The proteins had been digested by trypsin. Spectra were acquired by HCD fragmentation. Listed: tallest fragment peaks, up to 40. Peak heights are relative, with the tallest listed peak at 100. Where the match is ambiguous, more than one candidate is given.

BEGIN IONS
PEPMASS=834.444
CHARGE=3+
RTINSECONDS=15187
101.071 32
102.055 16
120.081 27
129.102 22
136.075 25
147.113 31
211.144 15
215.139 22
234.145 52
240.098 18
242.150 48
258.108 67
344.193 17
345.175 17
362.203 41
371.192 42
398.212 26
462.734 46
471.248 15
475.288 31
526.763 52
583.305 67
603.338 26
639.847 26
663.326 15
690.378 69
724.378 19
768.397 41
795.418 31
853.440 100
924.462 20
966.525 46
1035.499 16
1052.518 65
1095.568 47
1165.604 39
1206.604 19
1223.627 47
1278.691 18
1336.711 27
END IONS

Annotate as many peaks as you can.
ion	m/z
y1	147.11
y2	234.15
y3	362.20
y4	475.29
y6	690.38
y7	853.44
y8	966.53
y9	1095.57
y10	1223.63
y11	1336.71
b6	724.38
b7	795.42
b7^2	398.21
b8	924.46
b8^2	462.73
b9	1052.52
b9^2	526.76
b10	1165.60
b10^2	583.31
b11	1278.69
b11^2	639.85
b13^2	768.40
y1-H2O	129.10
y3-H2O	344.19
y3-NH3	345.18
y10-NH3	1206.60
b9-NH3	1035.50
LP internal	211.14
EQ-H2O internal	240.10
QI internal	242.15
EQ internal	258.11
EQI internal	371.19
immonium Q	101.07
immonium E	102.06
immonium Y	136.08

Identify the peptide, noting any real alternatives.
1. [Carbamyl]-PLPKNMAEQIIQEIYSQIQSK - very likely, 90%